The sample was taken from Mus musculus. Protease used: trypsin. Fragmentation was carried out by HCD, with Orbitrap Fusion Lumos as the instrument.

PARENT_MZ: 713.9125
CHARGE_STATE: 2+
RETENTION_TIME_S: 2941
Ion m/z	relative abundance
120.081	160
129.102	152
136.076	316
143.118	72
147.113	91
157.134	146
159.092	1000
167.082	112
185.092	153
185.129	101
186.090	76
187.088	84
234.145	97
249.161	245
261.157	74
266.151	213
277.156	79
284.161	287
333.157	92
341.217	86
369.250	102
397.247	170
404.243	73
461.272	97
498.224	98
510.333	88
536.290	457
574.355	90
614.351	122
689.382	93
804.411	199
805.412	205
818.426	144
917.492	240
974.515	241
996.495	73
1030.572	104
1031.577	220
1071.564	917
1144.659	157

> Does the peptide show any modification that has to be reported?
Negative.

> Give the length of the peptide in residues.
Residues: 14.

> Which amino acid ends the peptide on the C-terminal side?
Residue: lysine (K).

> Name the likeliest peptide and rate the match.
{"PSVILLGDIDAVSK": "very high, 98%"}

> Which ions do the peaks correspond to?
m/z 129.102: y1-H2O
m/z 147.113: y1
m/z 167.082: b2-H2O
m/z 185.092: b2
m/z 234.145: y2
m/z 266.151: b3-H2O
m/z 284.161: b3
m/z 369.250: a4
m/z 397.247: b4
m/z 404.243: y4
m/z 510.333: b5
m/z 614.351: y6-H2O
m/z 804.411: y8
m/z 805.412: y8 iso1
m/z 917.492: y9
m/z 1030.572: y10